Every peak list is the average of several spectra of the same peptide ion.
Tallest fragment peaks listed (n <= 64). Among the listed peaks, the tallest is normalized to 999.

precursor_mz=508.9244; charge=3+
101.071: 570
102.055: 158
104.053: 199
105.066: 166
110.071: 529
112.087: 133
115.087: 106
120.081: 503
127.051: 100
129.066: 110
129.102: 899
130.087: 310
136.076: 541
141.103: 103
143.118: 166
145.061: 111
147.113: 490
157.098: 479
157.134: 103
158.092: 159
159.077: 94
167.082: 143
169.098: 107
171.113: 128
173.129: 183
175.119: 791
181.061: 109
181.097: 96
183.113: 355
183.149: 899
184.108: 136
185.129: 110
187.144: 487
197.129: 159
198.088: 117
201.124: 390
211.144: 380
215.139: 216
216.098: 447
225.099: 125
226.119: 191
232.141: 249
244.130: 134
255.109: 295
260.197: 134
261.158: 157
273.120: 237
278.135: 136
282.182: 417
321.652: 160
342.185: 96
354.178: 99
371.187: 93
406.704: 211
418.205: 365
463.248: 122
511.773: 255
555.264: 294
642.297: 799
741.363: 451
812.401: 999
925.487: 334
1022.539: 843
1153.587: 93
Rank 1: VGSQMPIAVSHGEGR
How sure: 99%
Other candidates: nothing close
Mods: none
Elemental formula: C63H105N21O21S
Matched intensity: 73%
Source protein: Phosphoribosylformylglycinamidine synthase (purL, P15254)
Residues: 1186-1200
Organism: Escherichia coli
Fragment annotation:
y1 +R: 175.119
y2 +G: 232.141
y3^2 +E: 181.097
y4 +G: 418.205
y5 +H: 555.264
y5^2: 278.135
y6 +S: 642.297
y6^2: 321.652
y7 +V: 741.363
y7^2: 371.187
y8 +A: 812.401
y8^2: 406.704
y9 +I: 925.487
y9^2: 463.248
y10 +P: 1022.539
y10^2: 511.773
y11 +M: 1153.587
b2 +VG: 157.098
b3 +S: 244.130
y1-NH3: 158.092
b3-H2O: 226.119
b4-H2O: 354.178
a2: 129.102
int GS-H2O: 127.051
int AV-CO: 143.118
int GS: 145.061
int IA-CO: 157.134
int AV: 171.113
int PI-CO: 183.149
int IA: 185.129
int SQ-H2O: 198.088
int PI: 211.144
int SQ: 216.098
int SH: 225.099
int GSQ-H2O: 255.109
int GSQ: 273.120
int PIA: 282.182
int MPI: 342.185
imm Q: 101.071
imm E: 102.055
imm M: 104.053
imm H: 110.071
imm R-NH3: 112.087

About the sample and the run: The sample was prepared from Escherichia coli. Fragmented by HCD.